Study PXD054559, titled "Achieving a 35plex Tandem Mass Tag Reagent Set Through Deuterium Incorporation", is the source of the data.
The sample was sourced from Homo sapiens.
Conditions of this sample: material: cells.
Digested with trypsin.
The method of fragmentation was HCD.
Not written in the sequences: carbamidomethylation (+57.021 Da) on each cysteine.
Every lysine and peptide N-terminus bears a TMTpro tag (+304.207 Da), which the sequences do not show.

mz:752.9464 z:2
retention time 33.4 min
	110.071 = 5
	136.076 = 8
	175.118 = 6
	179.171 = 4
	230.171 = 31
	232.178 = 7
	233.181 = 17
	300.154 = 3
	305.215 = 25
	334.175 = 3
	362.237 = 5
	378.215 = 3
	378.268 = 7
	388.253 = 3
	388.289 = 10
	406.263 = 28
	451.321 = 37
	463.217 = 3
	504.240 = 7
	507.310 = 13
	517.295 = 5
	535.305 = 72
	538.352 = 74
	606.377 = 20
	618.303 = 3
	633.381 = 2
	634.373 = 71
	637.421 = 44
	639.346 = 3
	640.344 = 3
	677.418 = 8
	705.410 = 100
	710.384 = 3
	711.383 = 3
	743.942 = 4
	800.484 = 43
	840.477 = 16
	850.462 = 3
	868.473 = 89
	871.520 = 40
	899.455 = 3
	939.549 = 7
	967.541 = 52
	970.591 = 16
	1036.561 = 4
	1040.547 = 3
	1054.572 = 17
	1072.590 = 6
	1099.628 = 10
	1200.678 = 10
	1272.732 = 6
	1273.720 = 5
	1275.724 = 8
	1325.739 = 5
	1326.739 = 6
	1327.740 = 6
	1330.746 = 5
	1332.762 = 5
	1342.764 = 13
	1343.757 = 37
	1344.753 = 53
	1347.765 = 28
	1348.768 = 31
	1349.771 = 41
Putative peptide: TEVAYVSK
Conf.: 0.99
PTMs: only the fixed ones; Elemental formula: C56[13C]14H115N11[15N]4O20; Theoretical neutral mass: 1503.8794 Da; Error: -0.8 ppm; Explained intensity: 68%; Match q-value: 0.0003; Protein's organism: Homo sapiens; Precursor neutral mass: 1503.878 Da
Matched peaks: 451.321 -> y1 | 538.352 -> y2 | 637.421 -> y3 | 800.484 -> y4 | 871.520 -> y5 | 970.591 -> y6 | 1099.628 -> y7 | 406.263 -> b1 | 535.305 -> b2 | 634.373 -> b3 | 705.410 -> b4 | 868.473 -> b5 | 967.541 -> b6 | 1054.572 -> b7 | 517.295 -> b2-H2O | 850.462 -> b5-H2O | 1036.561 -> b7-H2O | 378.268 -> a1 | 507.310 -> a2 | 606.377 -> a3 | 677.418 -> a4 | 840.477 -> a5 | 939.549 -> a6 | 743.942 -> precursor-H2O 2+ | 300.154 -> internal-EVA | 334.175 -> internal-VAY | 463.217 -> internal-EVAY | 136.076 -> Y immonium | 305.215 -> intact tag